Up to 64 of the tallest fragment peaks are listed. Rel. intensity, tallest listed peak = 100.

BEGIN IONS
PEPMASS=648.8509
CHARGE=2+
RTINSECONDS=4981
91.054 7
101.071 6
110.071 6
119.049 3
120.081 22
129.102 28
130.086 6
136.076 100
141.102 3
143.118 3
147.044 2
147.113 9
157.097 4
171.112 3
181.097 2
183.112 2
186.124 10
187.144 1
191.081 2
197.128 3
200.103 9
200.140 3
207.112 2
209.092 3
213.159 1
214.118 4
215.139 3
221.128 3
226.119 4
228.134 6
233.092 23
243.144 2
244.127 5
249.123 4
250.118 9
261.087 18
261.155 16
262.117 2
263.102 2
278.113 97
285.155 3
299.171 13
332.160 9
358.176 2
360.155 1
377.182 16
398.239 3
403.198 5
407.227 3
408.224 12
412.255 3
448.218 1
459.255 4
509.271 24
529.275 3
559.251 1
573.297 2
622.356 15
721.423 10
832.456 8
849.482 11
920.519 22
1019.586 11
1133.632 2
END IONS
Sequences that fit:
1) YNVAQVITFNK (0.99)
Monoisotopic mass: 1295.6874 Da | Mass error: -0.1 ppm | Source protein: DNA polymerase III subunit alpha (dnaE, P56157) | Residues: 449-459 | Protein's organism: Helicobacter pylori
Assignments: 147.11 y1 | 261.16 y2 | 408.22 y3 | 509.27 y4 | 622.36 y5 | 721.42 y6 | 849.48 y7 | 920.52 y8 | 1019.59 y9 | 1133.63 y10 | 278.11 b2 | 377.18 b3 | 448.22 b4 | 129.10 y1-H2O | 130.09 y1-NH3 | 243.14 y2-H2O | 244.13 y2-NH3 | 832.46 y7-NH3 | 261.09 b2-NH3 | 360.16 b3-NH3 | 559.25 b5-NH3 | 250.12 a2 | 143.12 int VA-CO | 171.11 int VA | 186.12 int NV-CO | 187.14 int IT-CO | 197.13 int IT-H2O | 200.10 int AQ | 200.14 int QV-CO | 213.16 int VI | 214.12 int NV | 215.14 int IT | 221.13 int TF-CO | 228.13 int QV | 249.12 int TF | 262.12 int FN | 285.16 int NVA | 299.17 int VAQ | 398.24 int VAQV | 412.26 int AQVI | 101.07 imm Q | 120.08 imm F | 136.08 imm Y

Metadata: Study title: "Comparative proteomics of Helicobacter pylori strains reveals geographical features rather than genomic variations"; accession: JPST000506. Sample details: organism: Helicobacter pylori. Proteins were proteolysed with trypsin.